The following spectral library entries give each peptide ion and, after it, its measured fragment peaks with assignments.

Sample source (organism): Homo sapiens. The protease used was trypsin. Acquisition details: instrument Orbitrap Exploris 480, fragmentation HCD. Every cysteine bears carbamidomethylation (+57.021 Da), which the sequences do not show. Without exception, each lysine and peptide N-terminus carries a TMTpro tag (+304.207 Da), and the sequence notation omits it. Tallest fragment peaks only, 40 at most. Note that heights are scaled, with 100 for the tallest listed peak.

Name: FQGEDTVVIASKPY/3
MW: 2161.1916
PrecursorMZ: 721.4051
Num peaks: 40
136.076 23 Imm-Y
185.165 19 internal VI-28
187.071 16 internal GE
199.071 20 internal DT-18
213.160 12 internal VI
217.082 14 internal DT
230.170 35
279.134 100 y2
302.099 10 internal GED
305.215 82 intact tag
319.185 10
383.706 13
388.288 65
451.320 13
452.283 53 b1
461.305 10
474.336 17
482.738 40
491.744 68
502.331 64 internal SK-18
518.275 10
520.342 20 internal SK
529.378 10
532.273 24
573.368 40 internal ASK-18
580.341 67 b2
591.379 11 internal ASK
637.363 40 b3
678.383 10
686.452 24
766.406 47 b4
785.521 10
798.468 12 y4
869.504 10 y5
881.432 56 b5
964.470 74 b6-18
982.481 72 b6
1063.539 12 b7-18
1081.550 48 b7
1180.618 26 b8
Est. probability: 0.99

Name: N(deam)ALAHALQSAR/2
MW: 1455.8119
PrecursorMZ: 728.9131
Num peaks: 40
110.071 47 Imm-H
120.081 13
136.076 10
173.150 11
175.119 33 y1
230.170 81
232.140 13
248.193 12
305.214 46 intact tag
323.225 13
335.097 17
348.256 9
362.235 9
376.251 14
388.287 11
406.733 12 b5^2+
420.241 45 b1
437.250 19
442.252 18 b6^2+
443.297 11
446.305 13
451.320 26
465.244 43
500.224 9
507.272 8
584.318 11
612.312 14
630.322 16
675.400 16 b4
782.430 9 y7
1020.558 9 y10-17
1037.585 100 y10
1152.618 10
1227.662 8
1283.693 8
1284.681 13
1299.693 35
1300.697 47
1301.703 60
1303.686 27
Est. probability: 0.99

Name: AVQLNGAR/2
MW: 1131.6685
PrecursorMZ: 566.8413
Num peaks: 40
110.071 5
112.087 6 Imm-R-17
115.086 3
116.070 5
158.092 13 y1-17
172.071 3
175.119 32 y1
228.134 7
230.170 11
246.156 3 y2
286.151 4 y3-17
302.193 4
303.177 6 y3
305.214 4 intact tag
348.256 3 a1
356.193 3 internal QLN
376.251 14 b1
396.187 3
400.194 10 y4-17
417.220 4 y4
475.319 16 b2
492.346 3
530.304 5 y5
603.378 19 b3
641.337 3 y6-17
658.363 4 y6
716.461 4 b4
757.431 5 y7
828.470 3
885.489 3
903.512 11
958.523 7
959.530 9
960.533 18
975.549 40
976.552 50
977.557 100
1003.543 3
1004.548 4
1006.554 6
Est. probability: 0.99